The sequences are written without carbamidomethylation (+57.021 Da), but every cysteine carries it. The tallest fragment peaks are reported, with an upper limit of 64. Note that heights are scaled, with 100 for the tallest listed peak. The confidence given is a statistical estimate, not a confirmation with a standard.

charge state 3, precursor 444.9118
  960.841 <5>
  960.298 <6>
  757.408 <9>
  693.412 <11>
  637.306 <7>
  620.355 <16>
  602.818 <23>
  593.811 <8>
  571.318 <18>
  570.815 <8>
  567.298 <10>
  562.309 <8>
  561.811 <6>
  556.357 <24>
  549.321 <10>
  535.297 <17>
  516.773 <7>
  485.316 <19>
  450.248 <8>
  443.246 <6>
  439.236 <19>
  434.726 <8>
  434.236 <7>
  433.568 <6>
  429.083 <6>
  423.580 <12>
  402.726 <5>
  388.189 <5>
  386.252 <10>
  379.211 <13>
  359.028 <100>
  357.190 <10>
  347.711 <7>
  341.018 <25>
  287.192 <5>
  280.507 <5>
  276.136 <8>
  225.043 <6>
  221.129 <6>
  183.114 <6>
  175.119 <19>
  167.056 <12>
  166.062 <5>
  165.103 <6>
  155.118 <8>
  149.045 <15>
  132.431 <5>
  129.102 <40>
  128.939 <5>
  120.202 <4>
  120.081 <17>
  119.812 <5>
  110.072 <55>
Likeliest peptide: KATFQHAVM(+15.99)KR
Confidence: very high
Calculated mass: 1331.7132 Da | Explained intensity: 49% | Bond coverage: 8 of 10 | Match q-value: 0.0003 | Neutral mass: 1331.714 Da
What each peak is:
immonium H	110.072
immonium F	120.081
y1	175.119
b2-NH3	183.114
b6++	357.190
y6++	379.211
y3-CH4SO	386.252
precursor-CH4SO+++	423.580
y7-NH3++	434.726
precursor-NH3+++	439.236
y3	450.248
y4-CH4SO	485.316
y8++	516.773
y9-CH4SO++	535.297
y4	549.321
y5-CH4SO	556.357
y9++	567.298
y10-CH4SO++	570.815
y10-H2O++	593.811
y10++	602.818
y5	620.355
y6-CH4SO	693.412
y6	757.408

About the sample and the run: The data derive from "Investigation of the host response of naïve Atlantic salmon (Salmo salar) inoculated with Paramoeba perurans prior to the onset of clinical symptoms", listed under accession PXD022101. The sample was prepared from Salmo salar. Naive Atlantic salmon were challenged with the amoeba Paramoeba perurans, the cause of amoebic gill disease, and gill and serum were sampled from unchallenged controls and at 2, 3, 4, 7, 9, 11 and 14 days post-inoculation (four fish per timepoint). Label-free proteomics compared each timepoint with naive controls to characterise the early host immune response. This deposit holds serum runs only. Serum diluted in Tris/SDS buffer, reduced with DTT, FASP clean-up, iodoacetamide alkylation, trypsin digestion, C18 StageTip desalting; 60 min C18 nanoLC gradient, Q Exactive data-dependent top-12 HCD, label-free. Conditions of this sample: material: blood serum. Digest: trypsin. Note that the data were acquired on Q Exactive with HCD fragmentation.